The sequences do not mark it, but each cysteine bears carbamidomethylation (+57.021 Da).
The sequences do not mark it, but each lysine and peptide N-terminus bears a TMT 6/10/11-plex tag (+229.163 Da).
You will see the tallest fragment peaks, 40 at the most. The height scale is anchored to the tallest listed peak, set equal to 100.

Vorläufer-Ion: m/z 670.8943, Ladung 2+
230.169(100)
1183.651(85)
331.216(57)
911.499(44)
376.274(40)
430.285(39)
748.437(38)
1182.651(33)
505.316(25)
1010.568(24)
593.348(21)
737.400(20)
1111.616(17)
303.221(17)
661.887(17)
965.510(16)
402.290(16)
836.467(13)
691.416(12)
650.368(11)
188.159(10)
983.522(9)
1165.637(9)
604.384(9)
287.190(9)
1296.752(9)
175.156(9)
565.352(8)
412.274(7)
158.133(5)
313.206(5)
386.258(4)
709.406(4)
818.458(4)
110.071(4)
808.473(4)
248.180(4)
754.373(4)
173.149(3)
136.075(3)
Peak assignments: 136.075 imm(Y) | 230.169 whole tag | 303.221 a_1 | 331.216 b_1 | 376.274 y_1 | 402.290 a_2 | 412.274 b_2-18 | 430.285 b_2 | 505.316 y_2 | 565.352 a_3 | 593.348 b_3 | 604.384 y_3 | 650.368 b_4 | 661.887 parent-18^2 | 691.416 y_4 | 709.406 a_5 | 737.400 b_5 | 748.437 y_5 | 808.473 a_6 | 818.458 b_6-18 | 836.467 b_6 | 911.499 y_6 | 965.510 b_7 | 1010.568 y_7
Proposed peptide: TVYGSVEK (near certain)
Modifications: only the fixed ones
Formula: C55[13C]8H103N11[15N]2O18
Calculated monoisotopic mass: 1339.7753 Da
Error: -0.9 ppm
Intensity explained: 71%
Bond coverage: 7 of 7
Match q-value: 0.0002
Source protein: carbonic anhydrase (NEMVEDRAFT_v1g170763, A7SHS9)
Residues: 6-13
Taxon: Nematostella vectensis
Neutral mass: 1339.774 Da
Residues the ladder does not order: none

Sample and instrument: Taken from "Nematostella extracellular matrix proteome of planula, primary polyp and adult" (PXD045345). Sample species: Nematostella vectensis. The sample: material: decellularized mesoglea (extracellular matrix). Enzyme: trypsin. Which instrument? Q Exactive.